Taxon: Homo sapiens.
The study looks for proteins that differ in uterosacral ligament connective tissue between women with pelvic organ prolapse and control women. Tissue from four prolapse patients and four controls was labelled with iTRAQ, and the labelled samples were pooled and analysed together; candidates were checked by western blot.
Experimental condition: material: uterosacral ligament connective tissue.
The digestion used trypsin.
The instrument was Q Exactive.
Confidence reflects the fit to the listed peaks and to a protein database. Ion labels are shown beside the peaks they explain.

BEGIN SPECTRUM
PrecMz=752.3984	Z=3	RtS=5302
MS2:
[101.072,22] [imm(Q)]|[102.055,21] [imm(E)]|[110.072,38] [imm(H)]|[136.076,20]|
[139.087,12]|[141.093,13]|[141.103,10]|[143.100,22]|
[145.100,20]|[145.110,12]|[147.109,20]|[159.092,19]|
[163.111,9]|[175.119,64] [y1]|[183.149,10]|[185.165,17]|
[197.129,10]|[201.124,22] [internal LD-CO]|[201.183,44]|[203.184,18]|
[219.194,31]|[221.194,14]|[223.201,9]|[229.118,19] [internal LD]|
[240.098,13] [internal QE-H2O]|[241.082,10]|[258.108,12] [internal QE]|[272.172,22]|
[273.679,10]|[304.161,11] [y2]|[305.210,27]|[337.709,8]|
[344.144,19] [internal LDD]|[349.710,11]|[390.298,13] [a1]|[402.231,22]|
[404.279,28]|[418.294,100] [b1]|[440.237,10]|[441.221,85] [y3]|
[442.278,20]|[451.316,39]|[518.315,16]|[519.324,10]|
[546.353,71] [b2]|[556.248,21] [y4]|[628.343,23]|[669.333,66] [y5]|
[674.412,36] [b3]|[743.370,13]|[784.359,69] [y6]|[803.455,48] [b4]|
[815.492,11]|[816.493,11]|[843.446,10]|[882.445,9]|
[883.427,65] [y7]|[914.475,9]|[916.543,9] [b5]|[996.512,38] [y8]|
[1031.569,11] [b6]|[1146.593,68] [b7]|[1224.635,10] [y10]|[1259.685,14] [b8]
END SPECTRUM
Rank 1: (itraq8)-LQQELDDLLVDLDHQ(deam)R
ID confidence: 99%
Elemental formula: C90[13C]7H159N26[15N]O34 | Monoisotopic mass: 2254.1748 Da | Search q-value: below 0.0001 | Source protein: Myosin-9 (MYH9, P35579) | Residues: 1418-1433 | Species: Homo sapiens | Neutral mass: 2254.173 Da